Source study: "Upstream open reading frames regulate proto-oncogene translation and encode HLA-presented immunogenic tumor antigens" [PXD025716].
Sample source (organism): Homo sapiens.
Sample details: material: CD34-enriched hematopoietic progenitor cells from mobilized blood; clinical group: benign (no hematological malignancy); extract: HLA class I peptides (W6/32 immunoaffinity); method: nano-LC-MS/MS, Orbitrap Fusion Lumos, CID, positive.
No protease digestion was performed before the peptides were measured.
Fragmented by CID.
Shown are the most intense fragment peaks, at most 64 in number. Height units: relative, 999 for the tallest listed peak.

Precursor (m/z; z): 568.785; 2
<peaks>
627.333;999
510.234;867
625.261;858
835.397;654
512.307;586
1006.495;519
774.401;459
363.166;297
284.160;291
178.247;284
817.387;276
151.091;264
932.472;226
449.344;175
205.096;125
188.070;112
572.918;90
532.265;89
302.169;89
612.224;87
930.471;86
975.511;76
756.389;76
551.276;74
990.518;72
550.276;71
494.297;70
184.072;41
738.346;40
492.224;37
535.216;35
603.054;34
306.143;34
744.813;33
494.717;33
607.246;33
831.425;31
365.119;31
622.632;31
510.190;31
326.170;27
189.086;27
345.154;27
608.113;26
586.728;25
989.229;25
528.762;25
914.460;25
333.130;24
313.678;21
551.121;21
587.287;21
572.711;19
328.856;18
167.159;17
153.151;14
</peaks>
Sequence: TSLPLDFGTW 0.99
Elemental formula: C54H77N11O16 | Calculated mass: 1135.5550 Da | Intensity explained: 72% | From protein: Leucine-rich repeat protein SHOC-2 (SHOC2, Q9UQ13) | Protein positions: 392-401 | Protein's organism: Homo sapiens | Precursor neutral mass: 1135.555 Da
Marked peaks:
<peaks>
627.333;999 = b6
510.234;867 = y4
625.261;858 = y5
835.397;654 = y7
512.307;586 = b5
1006.495;519 = ?
774.401;459 = b7
363.166;297 = y3
284.160;291 = b3-H2O
178.247;284 = ?
817.387;276 = y7-H2O
151.091;264 = ?
932.472;226 = b9
449.344;175 = ?
205.096;125 = y1
188.070;112 = ?
572.918;90 = ?
532.265;89 = ?
302.169;89 = b3
612.224;87 = ?
930.471;86 = y8-H2O
975.511;76 = ?
756.389;76 = b7-H2O
551.276;74 = ?
990.518;72 = ?
550.276;71 = ?
494.297;70 = b5-H2O
184.072;41 = ?
738.346;40 = y6
492.224;37 = y4-H2O
535.216;35 = ?
603.054;34 = ?
306.143;34 = y2
744.813;33 = ?
494.717;33 = ?
607.246;33 = y5-H2O
831.425;31 = b8
365.119;31 = ?
622.632;31 = ?
510.190;31 = ?
326.170;27 = internal-PLD
189.086;27 = b2
345.154;27 = y3-H2O
608.113;26 = ?
586.728;25 = ?
989.229;25 = ?
528.762;25 = ?
914.460;25 = b9-H2O
333.130;24 = ?
313.678;21 = ?
551.121;21 = ?
587.287;21 = ?
572.711;19 = ?
328.856;18 = ?
167.159;17 = ?
153.151;14 = ?
</peaks>